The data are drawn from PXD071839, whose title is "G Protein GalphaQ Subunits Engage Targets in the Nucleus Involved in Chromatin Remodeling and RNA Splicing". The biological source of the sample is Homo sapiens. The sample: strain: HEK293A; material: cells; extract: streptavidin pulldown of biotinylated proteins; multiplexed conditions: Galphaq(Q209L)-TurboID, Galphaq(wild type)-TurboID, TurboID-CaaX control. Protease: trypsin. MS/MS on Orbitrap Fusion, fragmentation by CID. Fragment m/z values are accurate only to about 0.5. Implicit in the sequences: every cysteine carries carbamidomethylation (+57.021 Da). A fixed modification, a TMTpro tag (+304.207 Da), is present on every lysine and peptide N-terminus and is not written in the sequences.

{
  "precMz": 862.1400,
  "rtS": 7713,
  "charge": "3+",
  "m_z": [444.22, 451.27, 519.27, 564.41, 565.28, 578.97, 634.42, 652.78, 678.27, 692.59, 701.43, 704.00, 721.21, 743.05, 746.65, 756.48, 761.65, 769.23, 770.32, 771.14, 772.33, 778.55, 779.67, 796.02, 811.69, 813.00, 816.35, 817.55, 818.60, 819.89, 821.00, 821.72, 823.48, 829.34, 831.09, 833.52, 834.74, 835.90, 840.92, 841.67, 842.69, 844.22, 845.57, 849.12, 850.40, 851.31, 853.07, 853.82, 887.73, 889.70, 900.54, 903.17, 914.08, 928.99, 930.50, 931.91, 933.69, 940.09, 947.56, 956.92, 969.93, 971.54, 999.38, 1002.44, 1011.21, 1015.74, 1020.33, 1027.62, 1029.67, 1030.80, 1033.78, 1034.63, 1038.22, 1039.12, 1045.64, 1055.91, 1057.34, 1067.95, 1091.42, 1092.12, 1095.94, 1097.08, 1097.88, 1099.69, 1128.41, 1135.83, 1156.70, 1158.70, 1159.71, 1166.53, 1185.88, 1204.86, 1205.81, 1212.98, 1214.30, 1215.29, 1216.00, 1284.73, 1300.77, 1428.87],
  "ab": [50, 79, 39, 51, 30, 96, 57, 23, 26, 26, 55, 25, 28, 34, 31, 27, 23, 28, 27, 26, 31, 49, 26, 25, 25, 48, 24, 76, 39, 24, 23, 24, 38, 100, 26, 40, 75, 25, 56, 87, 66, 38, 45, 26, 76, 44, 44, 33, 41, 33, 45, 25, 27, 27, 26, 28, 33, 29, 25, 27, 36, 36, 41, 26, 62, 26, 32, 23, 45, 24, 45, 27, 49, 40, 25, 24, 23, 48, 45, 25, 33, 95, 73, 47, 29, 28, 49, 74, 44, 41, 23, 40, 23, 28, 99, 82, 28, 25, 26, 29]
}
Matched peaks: no ion series assigned
Best candidate: unidentified
Precursor neutral mass: 2583.398 Da